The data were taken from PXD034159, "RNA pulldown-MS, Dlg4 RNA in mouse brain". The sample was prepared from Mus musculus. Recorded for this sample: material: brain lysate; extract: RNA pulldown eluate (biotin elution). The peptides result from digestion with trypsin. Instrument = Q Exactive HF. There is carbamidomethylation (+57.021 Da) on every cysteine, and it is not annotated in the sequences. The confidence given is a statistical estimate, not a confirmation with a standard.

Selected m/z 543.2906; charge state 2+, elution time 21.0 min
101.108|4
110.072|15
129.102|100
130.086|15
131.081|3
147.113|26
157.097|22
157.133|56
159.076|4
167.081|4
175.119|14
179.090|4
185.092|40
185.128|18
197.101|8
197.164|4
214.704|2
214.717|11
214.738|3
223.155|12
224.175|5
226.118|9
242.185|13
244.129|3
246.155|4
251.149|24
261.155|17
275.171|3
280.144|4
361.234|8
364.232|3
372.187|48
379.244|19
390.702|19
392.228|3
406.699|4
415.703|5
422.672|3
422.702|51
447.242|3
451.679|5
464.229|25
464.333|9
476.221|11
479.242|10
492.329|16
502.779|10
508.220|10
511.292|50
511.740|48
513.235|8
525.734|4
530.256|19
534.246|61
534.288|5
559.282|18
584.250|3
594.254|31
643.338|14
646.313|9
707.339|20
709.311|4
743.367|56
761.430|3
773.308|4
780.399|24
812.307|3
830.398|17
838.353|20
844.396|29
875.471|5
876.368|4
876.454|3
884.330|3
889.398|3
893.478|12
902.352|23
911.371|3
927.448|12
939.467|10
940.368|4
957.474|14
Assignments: 101.108 -> a1, 110.072 -> imm H, 129.102 -> y1-H2O, 130.086 -> y1-NH3, 147.113 -> y1, 224.175 -> b2-H2O, 242.185 -> b2, 244.129 -> y2-NH3, 261.155 -> y2, 361.234 -> b3-H2O, 364.232 -> int LHI, 372.187 -> y3-H2O, 379.244 -> b3, 390.702 -> y7-CH4SO(2+), 422.702 -> y7(2+), 447.242 -> y8-CH4SO(2+), 464.333 -> a4, 479.242 -> y8(2+), 492.329 -> b4, 511.292 -> p-CH4SO(2+), 530.256 -> y5-CH4SO, 534.288 -> p-H2O(2+), 594.254 -> y5, 643.338 -> y6-CH4SO, 707.339 -> y6, 761.430 -> b7-CH4SO, 780.399 -> y7-CH4SO, 844.396 -> y7, 875.471 -> b8-CH4SO, 893.478 -> y8-CH4SO, 939.467 -> b8, 957.474 -> y8
Candidate peptides:
1. KLHIGM[Oxidation]ENK (0.99)
Modifications: oxidation on M6; Chemical formula: C46H80N14O14S; Calculated monoisotopic mass: 1084.5699 Da; Precursor error: -3.0 ppm; Cleavages seen: 6 of 8; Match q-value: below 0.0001; Source protein: Unconventional myosin-Va (Myo5a, Q99104); Residues: 920-928; Organism: Mus musculus; Observed mass: 1084.567 Da
Looks chimeric with: ASPSPSPSEAR, 2+, precursor 543.26. Ions: 159.076 -> b2, 175.119 -> y1, 246.155 -> y2, 559.282 -> y5, 646.313 -> y6, 743.367 -> y7, 830.398 -> y8, 927.448 -> y9